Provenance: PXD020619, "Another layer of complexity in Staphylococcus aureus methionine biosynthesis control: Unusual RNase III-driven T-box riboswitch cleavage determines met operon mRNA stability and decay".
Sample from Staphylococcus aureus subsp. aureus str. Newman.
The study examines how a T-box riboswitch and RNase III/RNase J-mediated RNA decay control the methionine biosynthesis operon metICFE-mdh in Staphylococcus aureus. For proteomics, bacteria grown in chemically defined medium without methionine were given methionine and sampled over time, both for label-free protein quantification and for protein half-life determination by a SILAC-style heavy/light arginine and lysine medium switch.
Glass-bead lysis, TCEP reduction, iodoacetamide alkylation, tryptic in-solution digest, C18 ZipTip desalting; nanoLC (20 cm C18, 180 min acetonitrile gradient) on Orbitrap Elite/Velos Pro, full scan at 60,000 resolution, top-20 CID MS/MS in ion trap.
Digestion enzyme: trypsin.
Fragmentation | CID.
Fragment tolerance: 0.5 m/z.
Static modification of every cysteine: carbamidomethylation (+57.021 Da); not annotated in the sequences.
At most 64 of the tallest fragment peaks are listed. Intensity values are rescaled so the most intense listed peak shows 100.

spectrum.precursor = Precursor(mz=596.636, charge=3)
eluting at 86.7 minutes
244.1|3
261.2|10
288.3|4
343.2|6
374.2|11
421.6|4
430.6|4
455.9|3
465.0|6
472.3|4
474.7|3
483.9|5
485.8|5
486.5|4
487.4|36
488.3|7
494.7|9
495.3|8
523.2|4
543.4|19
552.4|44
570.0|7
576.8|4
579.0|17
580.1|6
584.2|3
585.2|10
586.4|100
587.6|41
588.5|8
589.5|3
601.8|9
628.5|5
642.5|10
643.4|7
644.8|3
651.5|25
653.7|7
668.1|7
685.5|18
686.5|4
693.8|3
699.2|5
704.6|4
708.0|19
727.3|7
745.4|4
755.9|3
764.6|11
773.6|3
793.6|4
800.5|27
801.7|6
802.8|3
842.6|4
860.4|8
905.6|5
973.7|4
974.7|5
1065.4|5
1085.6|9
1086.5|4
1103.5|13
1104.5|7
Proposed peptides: {"EAHPYFDQDVVIIGGK": "almost certain, 99%"}
Modifications: none
Monoisotopic mass: 1786.8890 Da
From protein: Pyridine nucleotide-disulphide oxidoreductase (NWMN_1388, A0A0H3K8L5)
Residues: 150-165
Taxon: Staphylococcus aureus
Measured neutral mass: 1786.886 Da
Order not fixed by the main ion series: E1-F6, G14-K16
Ions assigned: y3 at 261.2; y4 at 374.2; y9^2 at 465.0; y5 at 487.4; y5 isotope at 488.3; b8^2 at 494.7; b9-H2O^2 at 543.4; b9^2 at 552.4; y6 at 586.4; y6 isotope at 587.6; b10^2 at 601.8; b11-H2O^2 at 642.5; b11^2 at 651.5; y7 at 685.5; y7 isotope at 686.5; b12^2 at 708.0; b6 at 745.4; b13^2 at 764.6; y8 at 800.5; y8 isotope at 801.7; b7 at 860.4; b9 at 1103.5; b9 isotope at 1104.5